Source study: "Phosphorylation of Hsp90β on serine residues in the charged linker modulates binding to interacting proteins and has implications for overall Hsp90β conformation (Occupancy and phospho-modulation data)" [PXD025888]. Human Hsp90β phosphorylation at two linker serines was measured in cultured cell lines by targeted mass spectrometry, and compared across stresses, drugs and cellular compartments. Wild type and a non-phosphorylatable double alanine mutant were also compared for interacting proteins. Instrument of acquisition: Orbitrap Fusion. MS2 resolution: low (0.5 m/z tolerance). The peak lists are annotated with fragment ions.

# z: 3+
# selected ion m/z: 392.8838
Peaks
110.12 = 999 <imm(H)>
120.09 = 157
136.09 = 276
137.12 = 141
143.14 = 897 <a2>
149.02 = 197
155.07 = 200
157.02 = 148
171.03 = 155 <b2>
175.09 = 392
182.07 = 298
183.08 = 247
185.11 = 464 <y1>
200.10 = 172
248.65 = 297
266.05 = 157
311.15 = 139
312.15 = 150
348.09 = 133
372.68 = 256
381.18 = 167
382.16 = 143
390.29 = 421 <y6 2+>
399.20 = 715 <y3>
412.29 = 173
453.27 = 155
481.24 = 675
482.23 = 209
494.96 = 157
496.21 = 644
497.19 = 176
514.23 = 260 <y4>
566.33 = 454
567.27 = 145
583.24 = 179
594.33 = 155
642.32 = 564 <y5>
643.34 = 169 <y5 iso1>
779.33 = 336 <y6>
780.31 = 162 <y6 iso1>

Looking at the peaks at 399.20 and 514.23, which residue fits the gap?
A gap of 115.03 fits aspartate (D), residue mass 115.03.

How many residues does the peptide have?
It has 10 residues.

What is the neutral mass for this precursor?
1175.630 Da [(m/z − 1.00728) × 3].

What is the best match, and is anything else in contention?
* AVQVHQDTLR[Label:13C(6)15N(4)] | 0.99

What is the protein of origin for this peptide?
Protein argonaute-2 (AGO2, Q9UKV8), residues 845 to 854 (other genes whose proteins hold it: 1).

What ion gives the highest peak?
m/z 110.12 is due to imm(H), that is, the immonium ion of histidine.

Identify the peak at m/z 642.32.
The signal at m/z 642.32 is annotated y5: the last 5 residues (QDTLR), charge 1+.

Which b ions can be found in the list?
b2.